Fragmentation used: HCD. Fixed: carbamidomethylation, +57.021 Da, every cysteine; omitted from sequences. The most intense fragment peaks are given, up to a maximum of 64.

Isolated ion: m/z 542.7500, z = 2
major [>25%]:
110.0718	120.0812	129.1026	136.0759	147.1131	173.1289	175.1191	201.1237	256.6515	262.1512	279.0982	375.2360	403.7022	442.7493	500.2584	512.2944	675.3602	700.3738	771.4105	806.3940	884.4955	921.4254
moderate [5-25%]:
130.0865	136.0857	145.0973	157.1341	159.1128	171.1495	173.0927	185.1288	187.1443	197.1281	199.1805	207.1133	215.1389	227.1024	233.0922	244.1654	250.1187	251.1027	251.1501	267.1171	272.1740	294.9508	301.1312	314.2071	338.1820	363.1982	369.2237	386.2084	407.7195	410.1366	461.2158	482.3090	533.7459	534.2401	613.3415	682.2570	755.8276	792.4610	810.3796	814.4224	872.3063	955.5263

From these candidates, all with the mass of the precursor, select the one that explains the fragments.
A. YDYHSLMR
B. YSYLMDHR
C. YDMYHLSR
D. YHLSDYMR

Chosen: C (YDMYHLSR). Matched b and y ions stand at 6 for A, 4 for B, 13 for C and 4 for D.

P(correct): 0.99
Fragment annotation: 175.1191 [y(1)] | 262.1512 [y(2)] | 375.2360 [y(3)] | 512.2944 [y(4)] | 256.6515 [y(4)^2+] | 675.3602 [y(5)] | 338.1820 [y(5)^2+] | 806.3940 [y(6)] | 403.7022 [y(6)^2+] | 921.4254 [y(7)] | 461.2158 [y(7)^2+] | 279.0982 [b(2)] | 410.1366 [b(3)] | 251.1027 [a(2)] | 533.7459 [p-H2O^2+] | 534.2401 [p-NH3^2+] | 173.1289 [LS-CO internal] | 201.1237 [LS internal] | 251.1501 [HL internal] | 301.1312 [YH internal] | 110.0718 [imm H] | 136.0759 [imm Y]